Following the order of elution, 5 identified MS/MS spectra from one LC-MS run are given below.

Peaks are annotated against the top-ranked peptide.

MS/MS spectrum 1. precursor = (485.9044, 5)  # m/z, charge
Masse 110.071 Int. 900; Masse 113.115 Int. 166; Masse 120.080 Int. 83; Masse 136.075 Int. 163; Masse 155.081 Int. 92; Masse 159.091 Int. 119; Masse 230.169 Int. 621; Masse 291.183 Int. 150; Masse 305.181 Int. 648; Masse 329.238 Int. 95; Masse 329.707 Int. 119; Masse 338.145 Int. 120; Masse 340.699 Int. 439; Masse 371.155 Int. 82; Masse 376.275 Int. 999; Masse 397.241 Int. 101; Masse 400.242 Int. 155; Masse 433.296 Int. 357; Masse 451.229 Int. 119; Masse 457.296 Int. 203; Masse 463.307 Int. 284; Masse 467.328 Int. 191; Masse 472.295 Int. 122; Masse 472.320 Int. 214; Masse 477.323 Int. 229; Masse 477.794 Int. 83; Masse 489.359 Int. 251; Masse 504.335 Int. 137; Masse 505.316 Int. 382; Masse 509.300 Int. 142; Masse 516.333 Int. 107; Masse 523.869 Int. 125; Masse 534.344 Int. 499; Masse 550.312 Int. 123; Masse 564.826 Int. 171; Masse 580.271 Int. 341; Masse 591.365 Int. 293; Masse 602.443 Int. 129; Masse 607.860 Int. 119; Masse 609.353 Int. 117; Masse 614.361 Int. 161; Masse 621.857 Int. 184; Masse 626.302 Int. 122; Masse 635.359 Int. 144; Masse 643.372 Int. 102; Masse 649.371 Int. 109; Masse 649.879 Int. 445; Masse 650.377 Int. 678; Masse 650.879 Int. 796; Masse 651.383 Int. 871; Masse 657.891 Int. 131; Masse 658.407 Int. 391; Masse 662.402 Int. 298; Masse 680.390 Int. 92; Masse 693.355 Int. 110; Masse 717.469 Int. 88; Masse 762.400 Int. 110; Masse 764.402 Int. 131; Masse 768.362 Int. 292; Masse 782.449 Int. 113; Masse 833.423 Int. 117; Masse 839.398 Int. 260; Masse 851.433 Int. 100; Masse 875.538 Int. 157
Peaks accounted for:
110.071 H immonium
230.169 cleaved tag
376.275 y1+
467.328 y4++
509.300 b5++
523.869 y5++
621.857 b8++
Likeliest peptide: [TMT6plex]-EDSVK[TMT6plex]PGAHLTVK[TMT6plex]K[TMT6plex]
How sure: very likely, 90%

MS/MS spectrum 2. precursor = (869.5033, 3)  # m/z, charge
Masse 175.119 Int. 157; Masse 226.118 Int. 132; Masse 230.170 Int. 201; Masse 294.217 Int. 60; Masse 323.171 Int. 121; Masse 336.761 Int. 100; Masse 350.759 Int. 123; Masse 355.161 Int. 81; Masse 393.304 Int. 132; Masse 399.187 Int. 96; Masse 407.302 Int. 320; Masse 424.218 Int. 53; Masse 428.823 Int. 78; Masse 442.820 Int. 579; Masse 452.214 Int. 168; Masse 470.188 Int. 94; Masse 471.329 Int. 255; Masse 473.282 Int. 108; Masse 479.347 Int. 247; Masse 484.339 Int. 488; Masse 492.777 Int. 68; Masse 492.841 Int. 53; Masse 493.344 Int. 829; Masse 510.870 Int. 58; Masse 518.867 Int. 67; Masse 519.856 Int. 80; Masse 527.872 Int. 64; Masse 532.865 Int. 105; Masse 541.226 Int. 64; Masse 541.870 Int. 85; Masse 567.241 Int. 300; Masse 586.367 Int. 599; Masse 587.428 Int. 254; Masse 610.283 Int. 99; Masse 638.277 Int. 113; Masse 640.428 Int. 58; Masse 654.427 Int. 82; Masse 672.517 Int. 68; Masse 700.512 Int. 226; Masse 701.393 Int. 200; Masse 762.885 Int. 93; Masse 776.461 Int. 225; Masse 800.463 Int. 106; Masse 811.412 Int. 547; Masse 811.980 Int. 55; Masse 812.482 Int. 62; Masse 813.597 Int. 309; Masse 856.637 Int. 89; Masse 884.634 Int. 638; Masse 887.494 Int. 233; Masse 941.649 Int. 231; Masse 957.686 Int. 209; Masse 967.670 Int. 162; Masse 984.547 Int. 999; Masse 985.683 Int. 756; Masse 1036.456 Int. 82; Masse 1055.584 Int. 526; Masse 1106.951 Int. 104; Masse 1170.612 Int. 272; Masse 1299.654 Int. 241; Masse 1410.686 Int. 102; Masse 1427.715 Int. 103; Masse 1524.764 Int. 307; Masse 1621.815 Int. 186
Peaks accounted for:
175.119 y1+
226.118 int(PQ)
230.170 cleaved tag
294.217 b1++
323.171 int(PPQ)
350.759 b2++
355.161 int(PQE)
399.187 int(PSVD)
407.302 b3++
424.218 int(TPPQ)
442.820 b4++
452.214 int(PPQE)
470.188 int(PQED)
473.282 y4+
484.339 b5-H2O++
492.777 y9++
493.344 b5++
532.865 b6-H2O++
541.226 int(PQEDA)
541.870 b6++
567.241 int(PPQED)
586.367 y5+
587.428 b1+
638.277 int(PPQEDA)
654.427 b8++
672.517 a2+
700.512 b2+
701.393 y6+
762.885 y14++
776.461 b10++
800.463 y7+
811.412 y15++
811.980 b11++
812.482 b11++ iso1
813.597 b3+
856.637 a4+
884.634 b4+
887.494 y8+
957.686 a5+
967.670 b5-H2O+
984.547 y9+
985.683 b5+
1055.584 y10+
1170.612 y11+
1299.654 y12+
1410.686 y13-NH3+
1427.715 y13+
1524.764 y14+
1621.815 y15+
Likeliest peptide: [TMT6plex]-K[TMT6plex]ILATPPQEDAPSVDIANIR
How sure: near certain, 99%

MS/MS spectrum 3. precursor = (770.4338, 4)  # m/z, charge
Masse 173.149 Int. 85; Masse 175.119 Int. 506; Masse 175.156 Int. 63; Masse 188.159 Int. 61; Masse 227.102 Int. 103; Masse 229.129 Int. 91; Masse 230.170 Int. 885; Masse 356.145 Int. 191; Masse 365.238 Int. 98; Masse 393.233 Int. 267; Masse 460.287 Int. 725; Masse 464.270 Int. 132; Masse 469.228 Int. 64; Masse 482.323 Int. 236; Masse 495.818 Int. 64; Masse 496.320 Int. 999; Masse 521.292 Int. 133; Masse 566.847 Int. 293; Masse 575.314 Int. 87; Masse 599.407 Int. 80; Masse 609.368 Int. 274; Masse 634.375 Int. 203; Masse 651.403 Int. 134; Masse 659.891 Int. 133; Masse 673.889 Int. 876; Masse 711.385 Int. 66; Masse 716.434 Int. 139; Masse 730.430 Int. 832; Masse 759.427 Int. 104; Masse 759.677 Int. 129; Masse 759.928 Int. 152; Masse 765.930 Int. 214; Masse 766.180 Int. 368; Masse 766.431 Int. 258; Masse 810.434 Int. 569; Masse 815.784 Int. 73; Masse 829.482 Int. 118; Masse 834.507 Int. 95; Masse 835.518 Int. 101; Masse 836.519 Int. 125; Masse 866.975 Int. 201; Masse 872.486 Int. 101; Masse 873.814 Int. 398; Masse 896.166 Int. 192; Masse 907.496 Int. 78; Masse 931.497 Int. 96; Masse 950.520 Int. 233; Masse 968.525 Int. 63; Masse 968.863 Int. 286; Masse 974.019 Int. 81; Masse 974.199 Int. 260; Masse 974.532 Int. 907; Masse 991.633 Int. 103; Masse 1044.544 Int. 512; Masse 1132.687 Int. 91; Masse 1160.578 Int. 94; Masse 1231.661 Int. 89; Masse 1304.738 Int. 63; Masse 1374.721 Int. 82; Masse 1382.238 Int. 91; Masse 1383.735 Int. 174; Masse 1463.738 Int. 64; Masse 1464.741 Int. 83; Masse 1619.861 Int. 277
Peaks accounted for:
175.119 y1+
227.102 int(PE)
229.129 y2-NH3+
230.170 cleaved tag
356.145 int(PEE)
365.238 a1+
393.233 b1+
460.287 y4+
464.270 b2+
469.228 int(PEEL)
496.320 b5++
521.292 b3+
566.847 y8++
575.314 y5+
599.407 int(AGLK[TMT6plex])
609.368 b7++
634.375 b4+
673.889 b8++
711.385 y10++
730.430 b9++
765.930 parent-H2O++++
766.180 parent-NH3++++
766.431 parent-NH3++++ iso1
810.434 y12++
815.784 y17+++
829.482 b11++
866.975 y13++
872.486 y19+++
873.814 b17+++
896.166 y20+++
907.496 b18+++
931.497 y14++
968.863 b20+++
974.019 b13++
991.633 b5+
1044.544 y16++
1132.687 y8+
1619.861 y12+
Likeliest peptide: [TMT6plex]-YAGLK[TMT6plex]PEELPTC[Carbamidomethyl]ESLK[TMT6plex]DTIAR
How sure: near certain, 99%

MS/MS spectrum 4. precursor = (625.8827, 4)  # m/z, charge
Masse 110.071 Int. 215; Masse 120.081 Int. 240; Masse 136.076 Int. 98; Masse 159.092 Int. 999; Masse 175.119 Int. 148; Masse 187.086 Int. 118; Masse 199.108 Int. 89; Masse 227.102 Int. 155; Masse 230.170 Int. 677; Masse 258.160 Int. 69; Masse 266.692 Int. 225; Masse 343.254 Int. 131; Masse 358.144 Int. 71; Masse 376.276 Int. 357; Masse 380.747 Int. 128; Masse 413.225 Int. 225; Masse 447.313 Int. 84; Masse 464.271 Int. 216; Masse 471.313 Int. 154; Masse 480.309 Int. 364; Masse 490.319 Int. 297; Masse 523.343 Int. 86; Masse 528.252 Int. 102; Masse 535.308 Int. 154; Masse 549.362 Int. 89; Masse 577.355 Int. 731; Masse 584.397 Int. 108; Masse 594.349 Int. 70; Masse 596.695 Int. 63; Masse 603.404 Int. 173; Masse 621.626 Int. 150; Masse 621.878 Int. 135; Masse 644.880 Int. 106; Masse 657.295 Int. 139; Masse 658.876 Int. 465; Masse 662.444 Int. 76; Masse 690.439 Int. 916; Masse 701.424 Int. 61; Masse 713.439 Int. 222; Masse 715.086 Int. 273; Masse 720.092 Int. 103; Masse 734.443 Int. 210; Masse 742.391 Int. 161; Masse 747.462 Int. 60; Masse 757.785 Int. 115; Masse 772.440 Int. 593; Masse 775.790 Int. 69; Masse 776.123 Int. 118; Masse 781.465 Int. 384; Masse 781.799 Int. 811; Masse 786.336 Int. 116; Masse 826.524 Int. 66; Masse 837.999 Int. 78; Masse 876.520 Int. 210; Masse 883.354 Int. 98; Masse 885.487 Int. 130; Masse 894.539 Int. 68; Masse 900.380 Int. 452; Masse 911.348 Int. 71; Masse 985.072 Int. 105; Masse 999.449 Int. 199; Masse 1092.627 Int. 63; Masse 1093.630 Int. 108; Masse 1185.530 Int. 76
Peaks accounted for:
230.170 cleaved tag
266.692 y2++
343.254 b1+
376.276 y1+
380.747 y4++
471.313 b2+
584.397 b3+
596.695 y11+++
621.626 parent-NH3++++
621.878 parent-NH3++++ iso1
713.439 b4+
720.092 y14+++
826.524 b5+
837.999 y10++
894.539 y11++
985.072 b13++
Likeliest peptide: [TMT6plex]-IQLELNQVK[TMT6plex]SEIDRK[TMT6plex]
How sure: very likely, 90%
Likely co-fragmented peptide: [TMT6plex]-SFLIWVNEEDHTR, charge 3, m/z 625.66; its peaks: y1+ 175.119, y3+ 413.225, b2+ 464.271, y4+ 528.252, b3+ 577.355, y5+ 657.295, b4+ 690.439, y6+ 786.336, b5+ 876.520, y7+ 900.380, y8+ 999.449, y9+ 1185.530

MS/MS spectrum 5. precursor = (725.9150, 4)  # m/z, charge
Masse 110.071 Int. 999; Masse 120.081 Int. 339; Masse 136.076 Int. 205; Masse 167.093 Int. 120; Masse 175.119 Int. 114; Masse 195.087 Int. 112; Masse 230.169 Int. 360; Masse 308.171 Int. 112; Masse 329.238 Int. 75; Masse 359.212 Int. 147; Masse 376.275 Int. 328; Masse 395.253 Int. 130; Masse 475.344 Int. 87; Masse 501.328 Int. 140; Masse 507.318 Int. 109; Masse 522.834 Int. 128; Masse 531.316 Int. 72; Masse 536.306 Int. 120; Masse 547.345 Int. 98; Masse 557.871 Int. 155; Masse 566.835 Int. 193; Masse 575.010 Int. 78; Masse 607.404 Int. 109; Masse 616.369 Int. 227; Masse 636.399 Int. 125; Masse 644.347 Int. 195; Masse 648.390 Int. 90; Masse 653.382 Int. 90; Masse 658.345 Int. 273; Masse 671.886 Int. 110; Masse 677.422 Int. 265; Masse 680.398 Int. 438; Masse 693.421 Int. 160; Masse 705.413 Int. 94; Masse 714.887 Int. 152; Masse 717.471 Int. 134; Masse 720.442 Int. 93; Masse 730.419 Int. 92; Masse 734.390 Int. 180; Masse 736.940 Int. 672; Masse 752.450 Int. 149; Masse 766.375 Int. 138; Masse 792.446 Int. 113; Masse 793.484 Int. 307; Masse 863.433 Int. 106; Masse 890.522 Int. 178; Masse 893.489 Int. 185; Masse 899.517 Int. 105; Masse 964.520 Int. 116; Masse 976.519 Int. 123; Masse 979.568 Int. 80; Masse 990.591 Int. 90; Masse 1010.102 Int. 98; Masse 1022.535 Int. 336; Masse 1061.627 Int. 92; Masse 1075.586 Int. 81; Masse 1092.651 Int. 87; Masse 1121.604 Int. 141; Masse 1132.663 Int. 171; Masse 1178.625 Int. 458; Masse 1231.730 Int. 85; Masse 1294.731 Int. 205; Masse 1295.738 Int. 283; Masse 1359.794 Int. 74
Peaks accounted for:
110.071 H immonium
120.081 F immonium
167.093 int(GH-CO)
175.119 y1+
195.087 int(GH)
230.169 cleaved tag
308.171 int(GHL)
329.238 b1+
531.316 y8++
547.345 b3+
566.835 y9++
575.010 y14+++
616.369 y10++
648.390 b4+
658.345 b11++
671.886 y11-NH3++
677.422 a5+
680.398 y11++
705.413 b5+
714.887 b12++
736.940 y12++
792.446 b6+
793.484 y13++
890.522 y15++
893.489 b7+
990.591 y7+
1022.535 b8+
1061.627 y8+
1121.604 b9+
1132.663 y9+
1178.625 b10+
1231.730 y10+
1359.794 y11+
Likeliest peptide: [TMT6plex]-VAFTGSTEVGHLIQVAAGSSNLK[TMT6plex]R
How sure: near certain, 99%
Likely co-fragmented peptide: [TMT6plex]-ELFDELVK[TMT6plex], charge 2, m/z 725.93; its peaks: y1+ 376.275, y2+ 475.344, y4+ 717.471, b4+ 734.390, b5+ 863.433, b6+ 976.519, y6+ 979.568, b7+ 1075.586, y7+ 1092.651

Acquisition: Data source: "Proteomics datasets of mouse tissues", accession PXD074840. Species: Mus musculus. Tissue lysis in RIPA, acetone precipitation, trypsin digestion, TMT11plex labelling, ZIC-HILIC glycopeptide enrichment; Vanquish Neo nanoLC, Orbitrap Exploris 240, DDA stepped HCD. Recorded for this sample: strain: C57BL/6N; sex: male and female mixed in TMT set. The peptides result from digestion with trypsin. The peptide ions were fragmented by HCD; the mass spectrometer was Orbitrap Exploris 240.